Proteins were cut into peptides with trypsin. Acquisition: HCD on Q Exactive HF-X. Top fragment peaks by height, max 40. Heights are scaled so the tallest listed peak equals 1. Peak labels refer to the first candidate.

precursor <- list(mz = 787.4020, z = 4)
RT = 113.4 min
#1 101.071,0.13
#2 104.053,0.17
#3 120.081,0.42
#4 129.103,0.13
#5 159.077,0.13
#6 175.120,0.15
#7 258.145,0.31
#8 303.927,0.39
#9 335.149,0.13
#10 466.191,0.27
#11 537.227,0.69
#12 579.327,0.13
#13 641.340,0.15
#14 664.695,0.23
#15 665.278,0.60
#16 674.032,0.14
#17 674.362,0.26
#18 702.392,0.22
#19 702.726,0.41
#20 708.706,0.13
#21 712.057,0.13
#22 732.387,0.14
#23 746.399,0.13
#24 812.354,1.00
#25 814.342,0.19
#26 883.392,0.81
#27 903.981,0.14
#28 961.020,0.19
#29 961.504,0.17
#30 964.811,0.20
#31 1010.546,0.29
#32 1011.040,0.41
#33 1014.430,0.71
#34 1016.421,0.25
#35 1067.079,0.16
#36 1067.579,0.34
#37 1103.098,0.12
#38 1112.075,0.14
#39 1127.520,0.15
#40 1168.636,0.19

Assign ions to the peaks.
175.120: y1 +R, 335.149: y2 +C(+57.02), 466.191: y3 +M, 537.227: y4 +A, 665.278: y5 +Q, 812.354: y6 +F, 883.392: y7 +A, 1014.430: y8 +M, 1127.520: y9 +I, 159.077: b2 +TG, 258.145: b3 +V, 579.327: b6 +LAH, 732.387: b13++, 961.020: b17++, 1010.546: b18++ +V, 674.032: b18+++, 1067.079: b19++ +I, 101.071: Imm-Q, 104.053: Imm-M, 120.081: Imm-F, 674.362: b18+++ 13C, 1011.040: b18++ 13C, 1067.579: b19++ 13C

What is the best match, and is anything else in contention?
* TGVLAHLEEERDLKITDVIMAFQAMC(+57.02)R, probability 0.99